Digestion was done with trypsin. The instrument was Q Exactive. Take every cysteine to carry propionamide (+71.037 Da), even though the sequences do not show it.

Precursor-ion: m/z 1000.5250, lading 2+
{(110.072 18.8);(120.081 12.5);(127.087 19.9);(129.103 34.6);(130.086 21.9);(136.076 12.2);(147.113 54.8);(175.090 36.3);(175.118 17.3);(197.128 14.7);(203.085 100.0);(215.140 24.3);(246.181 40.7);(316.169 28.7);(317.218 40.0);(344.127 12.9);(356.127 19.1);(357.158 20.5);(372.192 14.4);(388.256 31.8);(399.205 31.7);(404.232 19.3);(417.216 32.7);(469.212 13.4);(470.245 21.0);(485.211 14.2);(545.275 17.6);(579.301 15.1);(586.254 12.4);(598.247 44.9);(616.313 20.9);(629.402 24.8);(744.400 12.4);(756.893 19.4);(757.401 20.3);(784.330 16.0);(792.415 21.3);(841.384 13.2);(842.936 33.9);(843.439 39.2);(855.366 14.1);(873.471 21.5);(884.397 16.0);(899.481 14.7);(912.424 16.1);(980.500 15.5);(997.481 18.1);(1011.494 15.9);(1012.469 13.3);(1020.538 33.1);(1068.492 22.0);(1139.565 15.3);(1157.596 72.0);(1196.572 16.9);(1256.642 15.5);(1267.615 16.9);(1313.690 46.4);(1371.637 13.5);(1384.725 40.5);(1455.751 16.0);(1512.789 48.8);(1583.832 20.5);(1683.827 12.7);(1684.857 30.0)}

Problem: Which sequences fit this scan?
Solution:
1) AMITAGAAGVHFEDQLAAVK (prob. 90%)

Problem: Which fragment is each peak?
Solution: 203.085 -> b2; 1157.596 -> y10; 147.113 -> y1; 1512.789 -> y15; 1313.690 -> y12; 246.181 -> y2; 1384.725 -> y13; 317.218 -> y3; 843.439 -> b10; 175.090 -> a2; 129.103 -> y1-H2O; 842.936 -> y17++; 1020.538 -> y9; 417.216 -> b4; 388.256 -> y4; 399.205 -> b4-H2O; 1684.857 -> y17; 316.169 -> b3; 629.402 -> y6; 215.140 -> internal-IT; 130.086 -> y1-NH3; 873.471 -> y8; 792.415 -> y16++; 470.245 -> b5-H2O; 616.313 -> b7; 1583.832 -> y16; 757.401 -> y15++ isotope; 756.893 -> y15++; 110.072 -> Imm-H; 545.275 -> b6; 1455.751 -> y14; 980.500 -> b11; 579.301 -> y10++; 899.481 -> y18++; 197.128 -> internal-IT-H2O; 1371.637 -> b14; 1683.827 -> b17; 120.081 -> Imm-F

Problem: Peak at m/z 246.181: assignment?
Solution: The ion y2 gives the peak at m/z 246.181; it corresponds to the last 2 residues (VK), charge 1+.

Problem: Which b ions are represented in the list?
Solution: b2, b3, b4, b6, b7, b10, b11, b14 and b17.

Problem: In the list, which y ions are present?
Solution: y1, y2, y3, y4, y6, y8, y9, y10, y12, y13, y14, y15, y16, y17 and y18.